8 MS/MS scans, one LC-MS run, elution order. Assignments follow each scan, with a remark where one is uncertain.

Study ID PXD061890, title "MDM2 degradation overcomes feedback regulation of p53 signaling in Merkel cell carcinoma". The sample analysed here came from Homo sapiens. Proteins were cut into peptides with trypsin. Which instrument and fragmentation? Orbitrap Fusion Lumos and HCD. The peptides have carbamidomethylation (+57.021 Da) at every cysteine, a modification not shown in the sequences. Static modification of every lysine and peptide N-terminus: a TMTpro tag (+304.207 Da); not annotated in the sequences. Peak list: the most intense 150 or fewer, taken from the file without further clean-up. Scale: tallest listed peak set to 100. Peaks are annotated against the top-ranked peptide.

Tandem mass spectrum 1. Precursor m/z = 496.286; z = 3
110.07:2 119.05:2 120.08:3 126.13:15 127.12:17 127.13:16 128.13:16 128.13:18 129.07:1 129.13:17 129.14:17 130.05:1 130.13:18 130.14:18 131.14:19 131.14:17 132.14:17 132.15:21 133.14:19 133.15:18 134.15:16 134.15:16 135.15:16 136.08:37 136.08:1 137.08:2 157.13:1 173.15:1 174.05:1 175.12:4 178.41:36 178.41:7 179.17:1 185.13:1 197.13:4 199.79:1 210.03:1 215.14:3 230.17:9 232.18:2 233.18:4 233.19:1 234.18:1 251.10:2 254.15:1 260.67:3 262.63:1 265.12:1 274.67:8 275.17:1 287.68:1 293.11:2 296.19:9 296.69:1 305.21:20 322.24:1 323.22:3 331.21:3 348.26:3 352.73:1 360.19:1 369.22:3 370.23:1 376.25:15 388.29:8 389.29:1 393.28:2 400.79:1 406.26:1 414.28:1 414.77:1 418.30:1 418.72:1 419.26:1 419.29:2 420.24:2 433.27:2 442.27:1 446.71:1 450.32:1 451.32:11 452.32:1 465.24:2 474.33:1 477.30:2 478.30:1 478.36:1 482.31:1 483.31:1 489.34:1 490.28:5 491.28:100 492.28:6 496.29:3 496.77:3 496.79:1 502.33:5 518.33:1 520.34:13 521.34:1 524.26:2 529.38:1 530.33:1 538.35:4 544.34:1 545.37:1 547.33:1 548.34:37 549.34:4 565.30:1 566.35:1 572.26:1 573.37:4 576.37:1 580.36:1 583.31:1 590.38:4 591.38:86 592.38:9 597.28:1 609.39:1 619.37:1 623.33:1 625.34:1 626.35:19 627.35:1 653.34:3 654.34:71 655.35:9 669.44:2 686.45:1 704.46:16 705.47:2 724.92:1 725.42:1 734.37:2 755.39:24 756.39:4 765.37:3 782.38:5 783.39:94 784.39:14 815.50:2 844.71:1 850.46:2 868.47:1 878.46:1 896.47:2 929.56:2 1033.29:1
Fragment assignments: y1 +K at 451.32; y2 +S[-18.0106] at 520.34; y2++ at 260.67; y3 +A at 591.38; y3++ at 296.19; y4 +I at 704.46; y4++ at 352.73; b1 +A at 376.25; b2 +D at 491.28; b3 +Y at 654.34; b4 +E at 783.39; b5 +I at 896.47; y2-H2O at 502.33; y3-H2O at 573.37; y3-NH3++ at 287.68; y4-H2O at 686.45; y5-H2O at 815.50; b4-H2O at 765.37; b5-H2O at 878.46; a1 at 348.26; a3 at 626.35; a4 at 755.39; a5 at 868.47; prec+++ at 496.29; IA-CO internal at 157.13; IA internal at 185.13; IAS[-18.0106] internal at 254.15; YE-CO internal at 265.12; YE internal at 293.11; imm. Y at 136.08; cleaved tag at 305.21; reporter ion at 126.13; reporter ion at 127.12; reporter ion at 127.13; reporter ion at 128.13; reporter ion at 128.13; reporter ion at 129.13; reporter ion at 129.14; reporter ion at 130.13; reporter ion at 130.14; reporter ion at 131.14; reporter ion at 131.14; reporter ion at 132.14; reporter ion at 132.15; reporter ion at 133.14; reporter ion at 133.15; reporter ion at 134.15; reporter ion at 134.15; reporter ion at 135.15; imm. Y isotope at 137.08; y3++ isotope at 296.69; y1 isotope at 452.32; b2 isotope at 492.28; y2 isotope at 521.34; y3 isotope at 592.38; a3 isotope at 627.35; b3 isotope at 655.35; y4 isotope at 705.47; a4 isotope at 756.39; b4 isotope at 784.39
Match: ADYEIAS[-18.0106]K, probability 90%
Formula: C55[13C]14H109N11[15N]4O20; Calculated monoisotopic mass: 1485.8324 Da; Share of listed intensity explained: 79%

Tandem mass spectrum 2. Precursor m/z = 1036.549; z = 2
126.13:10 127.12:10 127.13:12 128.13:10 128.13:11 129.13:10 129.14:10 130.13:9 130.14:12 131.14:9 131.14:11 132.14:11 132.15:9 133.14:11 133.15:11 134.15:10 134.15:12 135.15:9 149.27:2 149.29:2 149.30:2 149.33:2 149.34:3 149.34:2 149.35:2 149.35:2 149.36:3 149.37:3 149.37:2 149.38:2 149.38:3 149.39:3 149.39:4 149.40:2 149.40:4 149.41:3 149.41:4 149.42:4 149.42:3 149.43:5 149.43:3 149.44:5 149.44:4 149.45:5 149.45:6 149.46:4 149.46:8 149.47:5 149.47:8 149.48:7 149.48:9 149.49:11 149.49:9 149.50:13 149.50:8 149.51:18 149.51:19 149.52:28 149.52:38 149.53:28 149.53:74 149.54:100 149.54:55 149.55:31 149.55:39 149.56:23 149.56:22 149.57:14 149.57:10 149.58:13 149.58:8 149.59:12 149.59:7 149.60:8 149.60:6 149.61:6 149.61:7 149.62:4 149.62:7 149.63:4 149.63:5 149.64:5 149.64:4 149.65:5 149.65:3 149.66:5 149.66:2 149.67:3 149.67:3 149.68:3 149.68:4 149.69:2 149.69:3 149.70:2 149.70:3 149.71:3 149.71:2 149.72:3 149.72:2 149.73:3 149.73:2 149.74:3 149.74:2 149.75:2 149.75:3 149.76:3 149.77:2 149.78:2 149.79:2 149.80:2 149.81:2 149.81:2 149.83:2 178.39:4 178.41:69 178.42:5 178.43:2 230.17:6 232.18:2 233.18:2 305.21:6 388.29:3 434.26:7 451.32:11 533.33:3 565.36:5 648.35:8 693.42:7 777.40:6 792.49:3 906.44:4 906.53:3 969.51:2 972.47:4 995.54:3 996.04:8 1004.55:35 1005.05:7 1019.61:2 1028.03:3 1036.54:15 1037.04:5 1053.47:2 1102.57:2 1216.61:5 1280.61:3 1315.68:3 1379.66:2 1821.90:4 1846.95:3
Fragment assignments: y1 +K at 451.32; y2 +N at 565.36; y3 +Q at 693.42; y4 +V at 792.49; y5 +N at 906.53; y6 +L at 1019.61; b1 +E at 434.26; b2 +V at 533.33; b3 +D at 648.35; b4 +E at 777.40; b5 +Q[+0.9840] at 906.44; b6 +M[+15.9949] at 1053.47; b8 +LN at 1280.61; b9 +V at 1379.66; b7-CH4SO at 1102.57; b8-CH4SO at 1216.61; b9-CH4SO at 1315.68; prec-CH4SO++ at 1004.55; prec-NH3++ at 1028.03; prec++ at 1036.54; cleaved tag at 305.21; reporter ion at 126.13; reporter ion at 127.12; reporter ion at 127.13; reporter ion at 128.13; reporter ion at 128.13; reporter ion at 129.13; reporter ion at 129.14; reporter ion at 130.13; reporter ion at 130.14; reporter ion at 131.14; reporter ion at 131.14; reporter ion at 132.14; reporter ion at 132.15; reporter ion at 133.14; reporter ion at 133.15; reporter ion at 134.15; reporter ion at 134.15; reporter ion at 135.15; prec-CH4SO++ isotope at 1005.05; prec++ isotope at 1037.04
Match: EVDEQ[+0.9840]M[+15.9949]LNVQNK, probability 85%
Formula: C75[13C]14H148N18[15N]4O31S; Calculated monoisotopic mass: 2071.0753 Da; Share of listed intensity explained: 26%

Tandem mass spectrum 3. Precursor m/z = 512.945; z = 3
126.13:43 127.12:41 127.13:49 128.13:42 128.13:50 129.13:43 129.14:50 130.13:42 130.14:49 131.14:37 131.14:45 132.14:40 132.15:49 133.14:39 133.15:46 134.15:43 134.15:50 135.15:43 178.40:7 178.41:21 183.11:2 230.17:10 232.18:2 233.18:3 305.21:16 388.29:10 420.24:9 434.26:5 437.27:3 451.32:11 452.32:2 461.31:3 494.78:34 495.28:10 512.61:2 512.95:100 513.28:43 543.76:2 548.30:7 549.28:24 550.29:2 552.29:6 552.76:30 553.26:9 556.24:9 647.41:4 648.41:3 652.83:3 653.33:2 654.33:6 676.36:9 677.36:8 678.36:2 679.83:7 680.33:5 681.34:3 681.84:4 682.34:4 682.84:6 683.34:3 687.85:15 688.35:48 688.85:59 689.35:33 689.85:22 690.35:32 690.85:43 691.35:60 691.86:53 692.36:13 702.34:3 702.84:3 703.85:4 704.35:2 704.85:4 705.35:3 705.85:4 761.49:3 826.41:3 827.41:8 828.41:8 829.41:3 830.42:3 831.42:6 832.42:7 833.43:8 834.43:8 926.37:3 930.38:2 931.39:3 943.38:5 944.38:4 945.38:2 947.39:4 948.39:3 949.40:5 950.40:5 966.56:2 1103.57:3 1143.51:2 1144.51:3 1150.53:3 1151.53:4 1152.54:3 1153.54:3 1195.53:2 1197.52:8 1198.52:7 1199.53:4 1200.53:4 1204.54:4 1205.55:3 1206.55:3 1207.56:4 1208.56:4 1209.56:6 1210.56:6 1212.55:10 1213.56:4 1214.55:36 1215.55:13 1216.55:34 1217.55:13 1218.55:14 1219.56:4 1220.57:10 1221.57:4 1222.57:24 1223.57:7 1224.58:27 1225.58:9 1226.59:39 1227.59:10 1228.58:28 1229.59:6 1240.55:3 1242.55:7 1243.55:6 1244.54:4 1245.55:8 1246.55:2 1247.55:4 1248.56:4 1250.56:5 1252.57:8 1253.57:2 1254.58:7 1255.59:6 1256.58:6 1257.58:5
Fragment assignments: y1 +K at 451.32; y6++ at 494.78; y7 +D at 1103.57; y7++ at 552.29; b1 +E at 434.26; b2 +D at 549.28; prec+++ at 512.95; cleaved tag at 305.21; reporter ion at 126.13; reporter ion at 127.12; reporter ion at 127.13; reporter ion at 128.13; reporter ion at 128.13; reporter ion at 129.13; reporter ion at 129.14; reporter ion at 130.13; reporter ion at 130.14; reporter ion at 131.14; reporter ion at 131.14; reporter ion at 132.14; reporter ion at 132.15; reporter ion at 133.14; reporter ion at 133.15; reporter ion at 134.15; reporter ion at 134.15; reporter ion at 135.15; y1 isotope at 452.32; y6++ isotope at 495.28; prec+++ isotope at 513.28; b2 isotope at 550.29
Match: EDMAALEK, carrying a sodium ion in place of a proton (+21.982 Da) at an undetermined site, probability 40%

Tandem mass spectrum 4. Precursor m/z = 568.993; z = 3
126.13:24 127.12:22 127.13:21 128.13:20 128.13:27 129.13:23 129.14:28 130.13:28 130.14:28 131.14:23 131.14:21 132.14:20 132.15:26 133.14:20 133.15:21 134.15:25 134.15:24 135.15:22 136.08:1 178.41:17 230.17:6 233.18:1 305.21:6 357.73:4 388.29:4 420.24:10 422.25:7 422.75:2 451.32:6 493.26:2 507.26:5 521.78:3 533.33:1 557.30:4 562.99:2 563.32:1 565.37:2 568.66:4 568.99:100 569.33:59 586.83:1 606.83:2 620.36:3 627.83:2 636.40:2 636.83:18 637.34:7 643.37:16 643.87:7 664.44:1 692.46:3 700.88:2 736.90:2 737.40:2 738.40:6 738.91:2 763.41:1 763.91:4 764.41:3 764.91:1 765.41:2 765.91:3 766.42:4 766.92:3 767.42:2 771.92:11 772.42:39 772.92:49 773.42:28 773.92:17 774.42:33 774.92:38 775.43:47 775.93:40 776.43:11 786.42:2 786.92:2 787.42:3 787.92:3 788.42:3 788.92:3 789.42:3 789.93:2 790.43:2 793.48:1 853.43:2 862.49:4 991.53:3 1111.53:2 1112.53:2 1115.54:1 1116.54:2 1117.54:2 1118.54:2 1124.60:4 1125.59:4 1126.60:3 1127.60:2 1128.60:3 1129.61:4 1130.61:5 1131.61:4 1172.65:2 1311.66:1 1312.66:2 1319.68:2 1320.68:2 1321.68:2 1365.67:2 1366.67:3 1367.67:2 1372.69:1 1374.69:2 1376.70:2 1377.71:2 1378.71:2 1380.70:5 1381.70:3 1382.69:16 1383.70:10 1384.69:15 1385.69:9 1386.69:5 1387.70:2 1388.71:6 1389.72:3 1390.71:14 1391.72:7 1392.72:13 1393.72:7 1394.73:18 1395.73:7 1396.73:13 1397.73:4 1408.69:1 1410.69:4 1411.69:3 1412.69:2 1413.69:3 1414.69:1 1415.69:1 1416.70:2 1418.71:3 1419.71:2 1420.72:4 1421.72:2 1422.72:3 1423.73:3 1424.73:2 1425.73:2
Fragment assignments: y1 +K at 451.32; y3 +IQ at 692.46; y4++ +E[+21.9819] at 422.25; y7 +SLE at 1172.65; y7++ at 586.83; y8++ +L at 643.37; b1 +D at 420.24; b2 +L at 533.33; b3 +S at 620.36; b5 +LE at 862.49; prec-H2O+++ at 562.99; prec+++ at 568.99; cleaved tag at 305.21; reporter ion at 126.13; reporter ion at 127.12; reporter ion at 127.13; reporter ion at 128.13; reporter ion at 128.13; reporter ion at 129.13; reporter ion at 129.14; reporter ion at 130.13; reporter ion at 130.14; reporter ion at 131.14; reporter ion at 131.14; reporter ion at 132.14; reporter ion at 132.15; reporter ion at 133.14; reporter ion at 133.15; reporter ion at 134.15; reporter ion at 134.15; reporter ion at 135.15; y4++ isotope at 422.75; prec-H2O+++ isotope at 563.32; prec+++ isotope at 569.33; y8++ isotope at 643.87
Match: DLSLEEIQK with a sodium ion in place of a proton (+21.982 Da); the site is not settled, probability 40%

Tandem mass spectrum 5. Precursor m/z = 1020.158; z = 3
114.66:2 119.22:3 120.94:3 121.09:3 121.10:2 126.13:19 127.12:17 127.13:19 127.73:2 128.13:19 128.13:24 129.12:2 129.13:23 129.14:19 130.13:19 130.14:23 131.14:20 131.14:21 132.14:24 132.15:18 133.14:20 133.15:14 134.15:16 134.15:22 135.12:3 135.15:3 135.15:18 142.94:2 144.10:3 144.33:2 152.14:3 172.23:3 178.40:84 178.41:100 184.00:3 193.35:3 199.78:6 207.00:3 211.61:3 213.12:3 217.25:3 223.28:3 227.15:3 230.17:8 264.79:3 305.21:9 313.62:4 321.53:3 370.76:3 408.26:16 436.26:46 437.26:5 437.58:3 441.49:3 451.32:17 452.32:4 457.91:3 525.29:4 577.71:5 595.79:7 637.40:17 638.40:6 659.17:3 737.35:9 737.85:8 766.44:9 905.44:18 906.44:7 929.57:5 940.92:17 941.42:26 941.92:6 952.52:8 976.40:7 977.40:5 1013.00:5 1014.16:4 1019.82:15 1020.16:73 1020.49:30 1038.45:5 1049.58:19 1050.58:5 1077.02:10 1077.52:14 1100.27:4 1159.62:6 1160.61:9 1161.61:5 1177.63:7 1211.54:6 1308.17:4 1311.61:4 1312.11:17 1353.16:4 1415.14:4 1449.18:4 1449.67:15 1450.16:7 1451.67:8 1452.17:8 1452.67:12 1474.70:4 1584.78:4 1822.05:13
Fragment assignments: y1 +K at 451.32; y2 +W at 637.40; y3 +E at 766.44; y4 +W at 952.52; y5 +P at 1049.58; y5++ at 525.29; y6 +Q at 1177.63; y14++ at 1077.02; y18++ at 1311.61; b1 +M at 436.26; b5 at 905.44; b7++ +ER at 595.79; b10++ +PAD at 737.35; b13++ +EYD at 940.92; y6-H2O at 1159.62; y6-NH3 at 1160.61; a1 at 408.26; prec-NH3+++ at 1014.16; prec+++ at 1019.82; cleaved tag at 305.21; reporter ion at 126.13; reporter ion at 127.12; reporter ion at 127.13; reporter ion at 128.13; reporter ion at 128.13; reporter ion at 129.13; reporter ion at 129.14; reporter ion at 130.13; reporter ion at 130.14; reporter ion at 131.14; reporter ion at 131.14; reporter ion at 132.14; reporter ion at 132.15; reporter ion at 133.14; reporter ion at 133.15; reporter ion at 134.15; reporter ion at 134.15; reporter ion at 135.15; reporter ion at 135.15; b1 isotope at 437.26; y1 isotope at 452.32; y2 isotope at 638.40; b10++ isotope at 737.85; b5 isotope at 906.44; b13++ isotope at 941.42; b13++ 2nd isotope at 941.92; prec+++ isotope at 1020.16; prec+++ 2nd isotope at 1020.49; y5 isotope at 1050.58; y14++ isotope at 1077.52; y6-NH3 isotope at 1161.61; y18++ isotope at 1312.11
Match: MPQEDERPADEYDQPWEWK selected as M+1, probability 99%
Formula: C124[13C]14H199N29[15N]4O43S; Calculated monoisotopic mass: 3056.4471 Da; Share of listed intensity explained: 66%; Protein match: SH2 domain-containing adapter protein D (SHD, Q96IW2)

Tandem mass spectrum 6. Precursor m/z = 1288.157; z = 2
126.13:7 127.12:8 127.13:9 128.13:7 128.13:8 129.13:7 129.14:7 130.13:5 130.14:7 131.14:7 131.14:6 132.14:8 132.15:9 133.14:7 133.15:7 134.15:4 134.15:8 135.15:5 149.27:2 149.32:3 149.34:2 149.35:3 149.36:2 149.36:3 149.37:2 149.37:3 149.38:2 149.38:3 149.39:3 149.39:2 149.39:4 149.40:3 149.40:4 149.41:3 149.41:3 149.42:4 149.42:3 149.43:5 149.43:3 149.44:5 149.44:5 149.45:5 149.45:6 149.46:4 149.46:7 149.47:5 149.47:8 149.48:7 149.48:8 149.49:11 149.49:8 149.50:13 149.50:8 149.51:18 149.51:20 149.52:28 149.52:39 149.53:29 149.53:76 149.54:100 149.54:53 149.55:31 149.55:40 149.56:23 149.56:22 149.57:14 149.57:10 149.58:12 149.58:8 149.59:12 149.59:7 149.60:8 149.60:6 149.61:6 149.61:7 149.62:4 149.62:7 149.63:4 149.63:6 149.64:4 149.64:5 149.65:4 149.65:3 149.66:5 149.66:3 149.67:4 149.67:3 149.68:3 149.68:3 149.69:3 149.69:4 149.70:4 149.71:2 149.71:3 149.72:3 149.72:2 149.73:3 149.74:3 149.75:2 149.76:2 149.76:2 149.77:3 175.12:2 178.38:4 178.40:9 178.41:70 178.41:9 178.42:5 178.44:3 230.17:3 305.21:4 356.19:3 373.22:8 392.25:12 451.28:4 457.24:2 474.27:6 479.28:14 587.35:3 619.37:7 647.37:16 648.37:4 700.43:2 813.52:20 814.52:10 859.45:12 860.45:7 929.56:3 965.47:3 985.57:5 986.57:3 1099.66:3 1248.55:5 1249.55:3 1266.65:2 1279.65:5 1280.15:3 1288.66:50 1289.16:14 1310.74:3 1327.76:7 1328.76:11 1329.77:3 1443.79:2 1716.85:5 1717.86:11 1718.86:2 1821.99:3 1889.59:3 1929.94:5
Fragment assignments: y1 +R at 175.12; y3 +PT at 373.22; y4 +T at 474.27; y5 +L at 587.35; y6 +L at 700.43; y7 +L at 813.52; y9 +GD at 985.57; y12 +QTL at 1327.76; y16 at 1716.85; b1 +S at 392.25; b2 +S at 479.28; b4 +PA at 647.37; b6 +PD at 859.45; b10 at 1248.55; y3-NH3 at 356.19; y4-NH3 at 457.24; y12-NH3 at 1310.74; a2 at 451.28; a4 at 619.37; cleaved tag at 305.21; reporter ion at 126.13; reporter ion at 127.12; reporter ion at 127.13; reporter ion at 128.13; reporter ion at 128.13; reporter ion at 129.13; reporter ion at 129.14; reporter ion at 130.13; reporter ion at 130.14; reporter ion at 131.14; reporter ion at 131.14; reporter ion at 132.14; reporter ion at 132.15; reporter ion at 133.14; reporter ion at 133.15; reporter ion at 134.15; reporter ion at 134.15; reporter ion at 135.15; b4 isotope at 648.37; y7 isotope at 814.52; b6 isotope at 860.45; y9 isotope at 986.57; b10 isotope at 1249.55; y12 isotope at 1328.76; y12 2nd isotope at 1329.77
Match: SSPAPDGCGDQTLGDLLLTPTR, probability 90%
Formula: C102[13C]7H180N28[15N]2O39S; Calculated monoisotopic mass: 2574.2920 Da; Share of listed intensity explained: 23%; Protein match: Trifunctional purine biosynthetic protein adenosine-3 (GART, P22102)

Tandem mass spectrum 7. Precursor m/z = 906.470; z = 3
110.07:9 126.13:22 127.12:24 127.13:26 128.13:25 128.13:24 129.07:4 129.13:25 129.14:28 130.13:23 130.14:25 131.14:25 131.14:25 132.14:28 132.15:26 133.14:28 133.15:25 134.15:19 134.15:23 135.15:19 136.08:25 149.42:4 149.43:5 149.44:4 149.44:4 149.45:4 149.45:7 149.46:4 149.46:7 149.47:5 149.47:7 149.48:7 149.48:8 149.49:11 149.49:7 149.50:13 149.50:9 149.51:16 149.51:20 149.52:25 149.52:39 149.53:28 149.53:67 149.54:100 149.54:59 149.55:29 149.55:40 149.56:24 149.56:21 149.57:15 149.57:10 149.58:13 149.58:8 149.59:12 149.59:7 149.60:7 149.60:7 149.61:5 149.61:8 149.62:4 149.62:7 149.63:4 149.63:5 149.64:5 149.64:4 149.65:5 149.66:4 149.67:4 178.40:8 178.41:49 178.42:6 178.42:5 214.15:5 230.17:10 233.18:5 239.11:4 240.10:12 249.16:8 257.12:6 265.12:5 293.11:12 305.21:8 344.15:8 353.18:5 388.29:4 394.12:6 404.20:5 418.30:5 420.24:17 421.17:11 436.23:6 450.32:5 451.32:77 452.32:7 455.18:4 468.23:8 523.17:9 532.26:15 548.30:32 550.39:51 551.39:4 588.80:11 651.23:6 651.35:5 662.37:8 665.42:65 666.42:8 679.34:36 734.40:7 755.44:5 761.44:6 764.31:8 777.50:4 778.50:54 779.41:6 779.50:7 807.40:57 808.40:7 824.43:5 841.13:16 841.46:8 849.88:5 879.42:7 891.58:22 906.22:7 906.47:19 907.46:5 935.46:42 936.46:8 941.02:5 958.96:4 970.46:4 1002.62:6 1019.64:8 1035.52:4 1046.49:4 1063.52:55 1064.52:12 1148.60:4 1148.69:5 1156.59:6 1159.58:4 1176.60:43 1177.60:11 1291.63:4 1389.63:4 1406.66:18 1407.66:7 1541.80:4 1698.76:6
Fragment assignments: y1 +K at 451.32; y2 +V at 550.39; y3 +D at 665.42; y4 +L at 778.50; y5 +L at 891.58; y6 +Q at 1019.64; y7 +E at 1148.69; y10 +N[+0.9840]DY at 1541.80; b1 +D at 420.24; b2 +Q at 548.30; b3 +M at 679.34; b4 +Q at 807.40; b5 +Q at 935.46; b6 +Q at 1063.52; b7 +L at 1176.60; b8 +N[+0.9840] at 1291.63; b9 +D at 1406.66; b11 +YE at 1698.76; y6-NH3 at 1002.62; b6-NH3 at 1046.49; b7-NH3 at 1159.58; b9-NH3 at 1389.63; a3 at 651.35; a4 at 779.41; a5 at 907.46; a6 at 1035.52; a7 at 1148.60; prec+++ at 906.47; LN[+0.9840]D internal at 344.15; N[+0.9840]DY internal at 394.12; YEQ internal at 421.17; N[+0.9840]DYE internal at 523.17; imm. Y at 136.08; cleaved tag at 305.21; reporter ion at 126.13; reporter ion at 127.12; reporter ion at 127.13; reporter ion at 128.13; reporter ion at 128.13; reporter ion at 129.13; reporter ion at 129.14; reporter ion at 130.13; reporter ion at 130.14; reporter ion at 131.14; reporter ion at 131.14; reporter ion at 132.14; reporter ion at 132.15; reporter ion at 133.14; reporter ion at 133.15; reporter ion at 134.15; reporter ion at 134.15; reporter ion at 135.15; y1 isotope at 452.32; y2 isotope at 551.39; y3 isotope at 666.42; y4 isotope at 779.50; b4 isotope at 808.40; b5 isotope at 936.46; b6 isotope at 1064.52; b7 isotope at 1177.60; b9 isotope at 1407.66
Match: DQMQQQLN[+0.9840]DYEQLLDVK, probability 95%
Formula: C105[13C]14H191N25[15N]4O40S; Calculated monoisotopic mass: 2716.3875 Da; Share of listed intensity explained: 54%; Protein match: Lamin-B1 (LMNB1, P20700)

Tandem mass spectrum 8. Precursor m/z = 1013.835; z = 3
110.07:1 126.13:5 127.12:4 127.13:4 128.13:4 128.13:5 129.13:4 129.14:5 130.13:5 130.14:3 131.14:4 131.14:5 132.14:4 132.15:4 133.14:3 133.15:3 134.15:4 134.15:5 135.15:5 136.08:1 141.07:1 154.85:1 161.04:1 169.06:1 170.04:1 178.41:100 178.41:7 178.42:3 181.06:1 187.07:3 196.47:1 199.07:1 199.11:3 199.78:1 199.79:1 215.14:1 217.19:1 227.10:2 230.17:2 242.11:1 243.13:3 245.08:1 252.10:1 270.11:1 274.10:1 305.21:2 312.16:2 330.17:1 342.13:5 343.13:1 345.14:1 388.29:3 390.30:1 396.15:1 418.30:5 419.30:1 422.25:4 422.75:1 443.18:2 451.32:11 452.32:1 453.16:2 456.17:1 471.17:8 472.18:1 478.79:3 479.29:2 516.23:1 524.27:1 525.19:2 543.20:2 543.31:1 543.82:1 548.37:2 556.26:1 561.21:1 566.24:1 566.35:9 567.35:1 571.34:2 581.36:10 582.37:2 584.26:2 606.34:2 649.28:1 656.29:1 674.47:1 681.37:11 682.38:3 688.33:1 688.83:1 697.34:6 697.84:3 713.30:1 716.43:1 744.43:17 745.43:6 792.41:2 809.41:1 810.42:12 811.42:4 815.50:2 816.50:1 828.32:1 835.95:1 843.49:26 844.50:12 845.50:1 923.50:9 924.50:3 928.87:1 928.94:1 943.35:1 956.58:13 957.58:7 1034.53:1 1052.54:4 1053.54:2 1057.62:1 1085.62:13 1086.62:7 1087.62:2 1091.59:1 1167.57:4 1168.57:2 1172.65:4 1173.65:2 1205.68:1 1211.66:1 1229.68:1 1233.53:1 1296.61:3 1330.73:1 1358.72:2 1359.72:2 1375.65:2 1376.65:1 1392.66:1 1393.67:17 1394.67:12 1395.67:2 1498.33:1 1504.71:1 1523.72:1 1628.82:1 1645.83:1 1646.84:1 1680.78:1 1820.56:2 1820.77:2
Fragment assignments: y1 +K at 451.32; y2 +D at 566.35; y3 +D at 681.37; y4 +E at 810.42; y5 +L at 923.50; y6 +E at 1052.54; y7 +D at 1167.57; y8 +E at 1296.61; y9 +P at 1393.67; y9++ at 697.34; y12 +GTE at 1680.78; b1 +L at 418.30; b2 +Y at 581.36; b3 +Y at 744.43; b4 +V at 843.49; b5 +L at 956.58; b6 +E at 1085.62; b7 +S at 1172.65; b8 +G at 1229.68; b9 +E at 1358.72; b12 +GTE at 1645.83; y4-H2O at 792.41; y6-H2O at 1034.53; y9-H2O at 1375.65; y9-H2O++ at 688.33; b8-H2O at 1211.66; a1 at 390.30; a3 at 716.43; a4 at 815.50; a6 at 1057.62; a9 at 1330.73; GE-H2O internal at 169.06; GE internal at 187.07; EP-CO internal at 199.11; LE-CO internal at 215.14; EP internal at 227.10; LE internal at 243.13; ED internal at 245.08; ESG internal at 274.10; LES-H2O internal at 312.16; LES internal at 330.17; PED internal at 342.13; GEGT internal at 345.14; EPED internal at 471.17; PEDEL internal at 584.26; PEDELE internal at 713.30; imm. Y at 136.08; cleaved tag at 305.21; reporter ion at 126.13; reporter ion at 127.12; reporter ion at 127.13; reporter ion at 128.13; reporter ion at 128.13; reporter ion at 129.13; reporter ion at 129.14; reporter ion at 130.13; reporter ion at 130.14; reporter ion at 131.14; reporter ion at 131.14; reporter ion at 132.14; reporter ion at 132.15; reporter ion at 133.14; reporter ion at 133.15; reporter ion at 134.15; reporter ion at 134.15; reporter ion at 135.15; PED internal isotope at 343.13; b1 isotope at 419.30; y1 isotope at 452.32; EPED internal isotope at 472.18; y2 isotope at 567.35; b2 isotope at 582.37; y3 isotope at 682.38; y9-H2O++ isotope at 688.83; y9++ isotope at 697.84; b3 isotope at 745.43; y4 isotope at 811.42; a4 isotope at 816.50; b4 isotope at 844.50; b4 2nd isotope at 845.50; y5 isotope at 924.50; b5 isotope at 957.58; y6 isotope at 1053.54; b6 isotope at 1086.62; b6 2nd isotope at 1087.62; y7 isotope at 1168.57; b7 isotope at 1173.65; b9 isotope at 1359.72; y9-H2O isotope at 1376.65; y9 isotope at 1394.67; y9 2nd isotope at 1395.67; b12 isotope at 1646.84
Match: LYYVLESGEGTEPEDELEDDK selected as M+1, probability 99%
Formula: C121[13C]14H206N24[15N]4O50; Calculated monoisotopic mass: 3037.4789 Da; Share of listed intensity explained: 68%; Protein match: DDB1- and CUL4-associated factor 15 (DCAF15, Q66K64)